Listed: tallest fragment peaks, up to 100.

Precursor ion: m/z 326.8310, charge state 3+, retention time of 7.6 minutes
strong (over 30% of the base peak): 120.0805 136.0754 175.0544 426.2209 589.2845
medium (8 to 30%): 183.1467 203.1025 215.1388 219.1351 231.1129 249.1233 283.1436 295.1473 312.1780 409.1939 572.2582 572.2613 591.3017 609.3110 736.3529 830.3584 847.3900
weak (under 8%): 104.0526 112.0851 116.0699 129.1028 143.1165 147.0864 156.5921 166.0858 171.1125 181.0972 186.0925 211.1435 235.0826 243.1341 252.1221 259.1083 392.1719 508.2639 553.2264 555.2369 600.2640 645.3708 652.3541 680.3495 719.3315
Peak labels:
* 120.0805 = imm(F)
* 136.0754 = imm(Y)
* 156.5921 = y2++
* 215.1388 = a2
* 243.1341 = b2
* 295.1473 = y4++
* 312.1780 = y2
* 409.1939 = y3-NH3
* 426.2209 = y3
* 572.2582 = y4-NH3
* 589.2845 = y4
* 719.3315 = y5-NH3
* 736.3529 = y5
* 847.3900 = y6-H2O
Leading candidate: LEFYNHR, 98%
Mods: none
Elemental formula: C45H63N13O12
Calculated monoisotopic mass: 977.4719 Da
Error: -0.8 ppm
Bonds covered: 4 of 6
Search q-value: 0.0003
Observed mass: 977.471 Da
Order taken from the database: L1-E2, H6-R7

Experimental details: Digestion protease: trypsin.